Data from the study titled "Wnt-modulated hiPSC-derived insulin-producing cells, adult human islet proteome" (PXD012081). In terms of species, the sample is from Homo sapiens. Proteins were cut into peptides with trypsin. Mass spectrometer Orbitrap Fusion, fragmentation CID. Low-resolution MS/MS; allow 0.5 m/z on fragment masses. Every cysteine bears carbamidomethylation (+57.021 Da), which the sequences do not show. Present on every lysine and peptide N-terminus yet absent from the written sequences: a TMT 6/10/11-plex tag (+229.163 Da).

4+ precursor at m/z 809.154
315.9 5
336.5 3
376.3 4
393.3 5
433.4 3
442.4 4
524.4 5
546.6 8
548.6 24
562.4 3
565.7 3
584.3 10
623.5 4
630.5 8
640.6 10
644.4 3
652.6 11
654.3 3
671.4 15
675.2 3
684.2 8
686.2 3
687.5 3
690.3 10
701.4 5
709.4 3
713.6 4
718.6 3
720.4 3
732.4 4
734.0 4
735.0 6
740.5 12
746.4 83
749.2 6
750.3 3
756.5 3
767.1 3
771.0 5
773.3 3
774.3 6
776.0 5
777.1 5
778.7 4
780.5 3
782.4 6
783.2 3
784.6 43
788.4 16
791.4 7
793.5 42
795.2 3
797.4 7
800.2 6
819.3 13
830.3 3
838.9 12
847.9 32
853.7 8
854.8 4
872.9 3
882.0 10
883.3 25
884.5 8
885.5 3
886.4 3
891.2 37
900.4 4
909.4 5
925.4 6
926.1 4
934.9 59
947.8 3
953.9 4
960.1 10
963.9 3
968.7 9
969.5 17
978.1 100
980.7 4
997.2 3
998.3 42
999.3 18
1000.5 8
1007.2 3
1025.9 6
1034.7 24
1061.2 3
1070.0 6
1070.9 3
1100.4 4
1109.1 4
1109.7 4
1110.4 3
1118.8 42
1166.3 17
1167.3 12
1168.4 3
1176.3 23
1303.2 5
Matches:
1. YMM[Oxidation]IVDPAISSSGPAGSYRPYDEGLRR, 70%
2. YM[Oxidation]MIVDPAISSSGPAGSYRPYDEGLRR, 30%
Positional isomers that this scan does not fully resolve.
Protein match: Lysosomal alpha-glucosidase (GAA, P10253); Residues: 438-464; Species: Homo sapiens; Measured neutral mass: 3232.587 Da
Explained peaks, taking the likeliest candidate:
819.3,y(14) 2+
891.2,y(16) 2+
934.9,y(17) 2+
978.1,y(18) 2+
652.6,y(18) 3+
1034.7,y(19) 2+
1070.0,y(20) 2+
1118.8,y(21) 2+
746.4,y(21) 3+
1176.3,y(22) 2+
784.6,y(22) 3+
671.4,b(3)
998.3,b(6)
1166.3,b(8)
882.0,y(16)-H2O 2+
847.9,b(14) 2+ or y(15) 2+
883.3,b(5) or b(15) 2+
999.3,b(6) 13C
1167.3,b(8) 13C